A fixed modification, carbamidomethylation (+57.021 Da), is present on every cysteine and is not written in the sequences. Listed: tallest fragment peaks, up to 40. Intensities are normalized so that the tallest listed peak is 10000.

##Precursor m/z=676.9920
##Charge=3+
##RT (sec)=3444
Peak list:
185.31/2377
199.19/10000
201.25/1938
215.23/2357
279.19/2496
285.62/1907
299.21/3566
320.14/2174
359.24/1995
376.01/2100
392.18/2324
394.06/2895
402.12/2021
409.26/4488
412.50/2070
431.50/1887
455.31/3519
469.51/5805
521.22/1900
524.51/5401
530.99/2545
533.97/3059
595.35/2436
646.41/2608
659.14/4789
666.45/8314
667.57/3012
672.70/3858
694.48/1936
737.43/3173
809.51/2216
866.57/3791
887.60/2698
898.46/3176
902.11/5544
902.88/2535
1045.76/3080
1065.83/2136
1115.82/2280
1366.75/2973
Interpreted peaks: y3 = 409.26, y4 = 524.51, y5 = 595.35, y6 = 666.45, y7 = 737.43, y8 = 866.57, y13 = 1366.75, y15 3+ = 530.99, y17 2+ = 902.11, a2 = 199.19, b6-NH3 or b12 2+ = 646.41, y6 isotope = 667.57
Candidate: LLPDSHTEAAQEAAADAYR
Match confidence: 99%
Modifications: none; Elemental formula: C86H133N25O32; Theoretical neutral mass: 2027.9548 Da; Mass error: -0.3 ppm; Bonds covered: 9 of 18; Protein's organism: Deinococcus radiodurans; Stretches of unproven order: P3-D4, S5-H6, T7-Q11, A17-R19

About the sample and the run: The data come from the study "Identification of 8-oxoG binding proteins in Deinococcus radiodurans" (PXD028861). organism=Deinococcus radiodurans R1 = ATCC 13939 = DSM 20539. Sample conditions: strain: R1 (ATCC 13939); material: whole-cell lysate; genotype: wild type; treatment: 8-oxoG-modified RNA bait; medium: TGY; time: harvested at OD600 0.8; extract: RNA affinity pull-down eluate. enzyme=trypsin. Fragmentation by HCD. MS2 resolution: low (0.5 m/z tolerance).